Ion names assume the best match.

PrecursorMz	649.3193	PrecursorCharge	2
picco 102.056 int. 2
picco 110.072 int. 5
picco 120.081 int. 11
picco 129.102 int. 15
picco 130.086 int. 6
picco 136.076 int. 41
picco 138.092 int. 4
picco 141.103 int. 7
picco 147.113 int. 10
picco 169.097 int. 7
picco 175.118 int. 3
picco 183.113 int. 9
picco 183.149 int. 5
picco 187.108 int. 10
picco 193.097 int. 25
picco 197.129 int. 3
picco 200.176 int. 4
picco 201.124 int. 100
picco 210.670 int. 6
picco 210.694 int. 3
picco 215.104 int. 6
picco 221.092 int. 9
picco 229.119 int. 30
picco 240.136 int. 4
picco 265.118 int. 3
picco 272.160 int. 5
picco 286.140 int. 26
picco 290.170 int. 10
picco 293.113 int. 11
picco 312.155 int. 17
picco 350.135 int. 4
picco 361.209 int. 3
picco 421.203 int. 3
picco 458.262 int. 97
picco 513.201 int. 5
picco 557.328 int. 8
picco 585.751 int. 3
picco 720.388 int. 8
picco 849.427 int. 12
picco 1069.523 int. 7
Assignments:
ion	m/z
y1	147.11
y5	557.33
y6	720.39
y7	849.43
y9	1069.52
b2	229.12
b3	286.14
y1-H2O	129.10
y1-NH3	130.09
a2	201.12
internal PA-CO	141.10
internal PA	169.10
internal GY-CO	193.10
internal GY	221.09
internal YE-CO	265.12
internal YE	293.11
internal GYE	350.14
internal GYEY	513.20
immonium E	102.06
immonium Y	136.08
Rank 1: DLGYEYIPAEK (near certain, 99%)
Chemical formula: C60H88N12O20
Error: +0.2 ppm
Explained intensity: 61%
Bond coverage: 6 of 10
Protein: Alanine dehydrogenase (B4122_3314, A0AAP1H993)
Species: Bacillus subtilis
Measured neutral mass: 1296.624 Da
Order not fixed by the main ion series: D1-L2, I7-E10

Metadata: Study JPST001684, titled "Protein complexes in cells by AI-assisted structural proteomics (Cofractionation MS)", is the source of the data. Source organism: Bacillus subtilis subsp. subtilis str. 168. The sample: strain: 168. Proteins were cut into peptides with trypsin. Mass spectrometer used: Q Exactive.